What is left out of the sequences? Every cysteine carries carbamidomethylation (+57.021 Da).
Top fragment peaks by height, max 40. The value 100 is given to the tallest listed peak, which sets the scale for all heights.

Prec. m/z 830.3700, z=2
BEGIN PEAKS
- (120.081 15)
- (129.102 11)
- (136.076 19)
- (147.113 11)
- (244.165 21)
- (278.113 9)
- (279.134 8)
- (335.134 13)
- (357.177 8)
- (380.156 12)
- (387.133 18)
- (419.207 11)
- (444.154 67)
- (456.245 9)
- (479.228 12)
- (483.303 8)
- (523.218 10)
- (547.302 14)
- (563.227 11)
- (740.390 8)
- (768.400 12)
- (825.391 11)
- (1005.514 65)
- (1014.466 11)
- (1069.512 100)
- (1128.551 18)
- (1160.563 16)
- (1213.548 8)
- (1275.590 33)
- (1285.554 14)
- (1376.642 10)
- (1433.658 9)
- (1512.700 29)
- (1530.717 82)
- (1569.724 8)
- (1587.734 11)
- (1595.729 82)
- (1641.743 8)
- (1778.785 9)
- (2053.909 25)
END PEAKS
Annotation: Imm-F 120.081, Imm-Y 136.076, b4-CH4SO+ 380.156, b3+ 387.133, y3+ 419.207, b4+ 444.154, y4-CH4SO+ 483.303, int(PFYD) 523.218, y4+ 547.302, y6+ 825.391, y8-CH4SO+ 1005.514, y8+ 1069.512
Potential peptides:
1) [Gln->pyro-Glu]-QM[Oxidation]QGFPFYDKPM[Oxidation]R [very strong]
Modified residues: cyclisation to pyroglutamate on the N-terminus, oxidation on M2 and oxidation on M12
Chemical formula: C75H106N18O21S2
Theoretical neutral mass: 1658.7221 Da
Precursor error: +2.0 ppm
Matched intensity: 41%
Bond coverage: 6 of 12
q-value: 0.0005
Precursor neutral mass: 1658.725 Da
Order not fixed by the main ion series: Q1-Q3, P6-F7, Y8-D9, P11-R13

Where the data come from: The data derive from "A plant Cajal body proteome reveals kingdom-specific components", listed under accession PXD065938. The sample comes from Nicotiana benthamiana. Sample details: material: leaf nuclear fractions and isolated Cajal bodies; extract: fluorescence-activated sorted nuclei and particles, crosslink reversed; method: label-free, Orbitrap Exploris 480, top20 HCD; pooled peak list. Cleavage enzyme: trypsin. Note that fragments of known charge are reported as if singly charged.